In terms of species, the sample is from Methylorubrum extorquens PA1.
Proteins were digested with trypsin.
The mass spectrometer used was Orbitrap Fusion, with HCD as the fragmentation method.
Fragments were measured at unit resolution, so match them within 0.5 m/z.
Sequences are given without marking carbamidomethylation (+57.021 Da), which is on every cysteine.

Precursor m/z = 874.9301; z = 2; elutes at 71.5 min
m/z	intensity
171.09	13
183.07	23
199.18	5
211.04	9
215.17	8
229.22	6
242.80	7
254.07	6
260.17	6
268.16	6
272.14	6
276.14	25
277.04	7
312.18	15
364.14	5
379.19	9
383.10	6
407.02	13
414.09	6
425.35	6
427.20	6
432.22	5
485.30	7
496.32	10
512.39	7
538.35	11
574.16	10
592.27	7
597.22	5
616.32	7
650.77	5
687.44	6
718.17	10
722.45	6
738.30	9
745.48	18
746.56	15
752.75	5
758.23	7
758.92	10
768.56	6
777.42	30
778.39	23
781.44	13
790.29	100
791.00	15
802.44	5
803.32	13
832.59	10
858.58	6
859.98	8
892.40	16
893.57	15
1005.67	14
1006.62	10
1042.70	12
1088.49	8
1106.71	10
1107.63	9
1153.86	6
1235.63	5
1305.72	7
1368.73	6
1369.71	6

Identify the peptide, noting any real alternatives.
AVPLSEM[+15.9949]IDPAAFDTR (99%)

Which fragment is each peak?
* 171.09 = b(2)
* 268.16 = b(3)
* 276.14 = y(2)
* 538.35 = y(4)
* 592.27 = y(5)-NH3
* 597.22 = b(6)
* 777.42 = y(7)
* 790.29 = y(14)²⁺
* 892.40 = y(8)
* 1005.67 = y(9)
* 1006.62 = y(9) iso1
* 1368.73 = y(12)
* 1369.71 = y(12) iso1

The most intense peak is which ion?
Assignment for m/z 790.29: y(14)²⁺, i.e. the last 14 residues (PLSEMIDPAAFDTR), charge 2+.

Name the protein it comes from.
Ubiquinol-cytochrome c reductase iron-sulfur subunit (petA, A0A1S1PAB1), residues 87 to 102.